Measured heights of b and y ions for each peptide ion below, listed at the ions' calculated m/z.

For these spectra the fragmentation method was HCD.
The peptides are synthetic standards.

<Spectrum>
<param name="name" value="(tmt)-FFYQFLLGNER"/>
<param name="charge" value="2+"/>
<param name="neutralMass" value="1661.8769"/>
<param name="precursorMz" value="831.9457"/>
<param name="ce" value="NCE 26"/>
<MZ>175.119 304.162 377.239 418.204 475.226 524.307 588.310 687.370 701.394 815.429 848.462 962.497 976.521 1075.581 1139.584 1188.666 1245.687 1286.653 1359.730 1488.772</MZ>
<h>89 7 100 4 41 67 32 42 23 50 39 50 38 56 63 55 17 80 10 36</h>
<annotation>"y1" "y2" "b1" "y3" "y4" "b2" "y5" "b3" "y6" "b4" "y7" "b5" "y8" "b6" "y9" "b7" "b8" "y10" "b9" "b10"</annotation>
</Spectrum>

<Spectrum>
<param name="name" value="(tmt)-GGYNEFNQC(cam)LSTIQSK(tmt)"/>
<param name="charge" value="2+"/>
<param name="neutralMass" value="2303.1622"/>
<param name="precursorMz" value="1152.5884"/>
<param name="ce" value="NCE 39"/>
<MZ>287.192 344.213 376.276 463.308 507.276 591.366 621.319 704.450 750.362 805.498 892.530 897.430 1005.614 1011.473 1139.532 1165.645 1293.703 1299.562 1407.746 1499.679 1554.815 1600.726</MZ>
<h>28 36 78 100 39 89 60 32 80 25 35 35 13 34 19 11 5 13 4 3 3 3</h>
<annotation>"b1" "b2" "y1" "y2" "b3" "y3" "b4" "y4" "b5" "y5" "y6" "b6" "y7" "b7" "b8" "y8" "y9" "b9" "y10" "b11" "y11" "b12"</annotation>
</Spectrum>

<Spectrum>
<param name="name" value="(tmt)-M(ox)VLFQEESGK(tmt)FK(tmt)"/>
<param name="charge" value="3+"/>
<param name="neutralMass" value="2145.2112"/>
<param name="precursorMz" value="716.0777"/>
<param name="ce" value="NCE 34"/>
<MZ>376.276 377.206 440.805 469.315 476.274 512.831 523.344 577.353 589.358 641.874 705.903 736.427 779.438 812.444 835.980 885.514 937.624 1024.656 1153.698 1282.741</MZ>
<h>67 42 17 32 28 100 48 66 29 29 41 15 74 9 65 56 16 16 11 7</h>
<annotation>"y1" "b1" "y3²⁺" "y4²⁺" "b2" "y5²⁺" "y2" "y6²⁺" "b3" "y7²⁺" "y8²⁺" "b4" "y9²⁺" "b10²⁺" "y10²⁺" "y11²⁺" "y4" "y5" "y6" "y7"</annotation>
</Spectrum>

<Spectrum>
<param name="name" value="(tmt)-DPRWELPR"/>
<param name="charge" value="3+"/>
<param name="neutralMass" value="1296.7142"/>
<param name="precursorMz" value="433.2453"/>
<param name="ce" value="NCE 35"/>
<MZ>175.119 272.172 345.197 385.256 428.743 457.240 477.269 514.298 700.378</MZ>
<h>5 3 78 5 2 1 100 3 10</h>
<annotation>"y1" "y2" "b1" "y3" "y6²⁺" "b5²⁺" "y7²⁺" "y4" "y5"</annotation>
</Spectrum>

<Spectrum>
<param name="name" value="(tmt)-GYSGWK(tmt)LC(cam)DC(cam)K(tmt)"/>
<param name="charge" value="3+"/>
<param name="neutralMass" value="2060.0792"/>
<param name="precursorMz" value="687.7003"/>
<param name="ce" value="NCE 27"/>
<MZ>536.306 569.326 625.869 763.397</MZ>
<h>100 33 33 100</h>
<annotation>"y2" "b6²⁺" "b7²⁺" "b9²⁺"</annotation>
</Spectrum>

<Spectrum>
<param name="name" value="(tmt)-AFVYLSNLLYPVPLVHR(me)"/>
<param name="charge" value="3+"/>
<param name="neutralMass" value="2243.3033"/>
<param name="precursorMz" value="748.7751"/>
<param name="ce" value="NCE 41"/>
<MZ>189.135 301.207 318.203 326.194 425.262 448.276 538.346 547.344 635.399 710.407 711.417 734.467 823.492 831.520 910.524 994.583 1024.567 1107.667 1137.651</MZ>
<h>33 14 11 6 9 37 6 87 43 100 38 5 30 60 23 18 32 6 8</h>
<annotation>"y1" "b1" "y5²⁺" "y2" "y3" "b2" "y4" "b3" "y5" "b4" "y12²⁺" "y6" "b5" "y7" "b6" "y8" "b7" "y9" "b8"</annotation>
</Spectrum>

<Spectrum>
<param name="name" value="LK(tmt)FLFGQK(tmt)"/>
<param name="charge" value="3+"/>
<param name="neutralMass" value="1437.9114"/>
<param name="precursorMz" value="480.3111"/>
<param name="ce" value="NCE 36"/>
<MZ>252.671 309.712 354.716 376.276 471.349 504.334 561.356 618.418 663.421 708.424 731.502 821.508 878.570</MZ>
<h>3 4 2 52 79 23 100 96 2 80 20 3 1</h>
<annotation>"y2²⁺" "b3²⁺" "y4²⁺" "y1" "b2" "y2" "y3" "b3" "y7²⁺" "y4" "b4" "y5" "b5"</annotation>
</Spectrum>

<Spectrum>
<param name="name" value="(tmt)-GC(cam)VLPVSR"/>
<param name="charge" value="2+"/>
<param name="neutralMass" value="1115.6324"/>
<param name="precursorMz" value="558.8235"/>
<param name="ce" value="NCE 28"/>
<MZ>175.119 262.151 287.192 447.222 458.272 546.291 571.356 659.375 670.425 830.455 855.496 942.528</MZ>
<h>85 10 16 10 25 43 16 100 8 8 24 21</h>
<annotation>"y1" "y2" "b1" "b2" "y4" "b3" "y5" "b4" "y6" "y7" "b6" "b7"</annotation>
</Spectrum>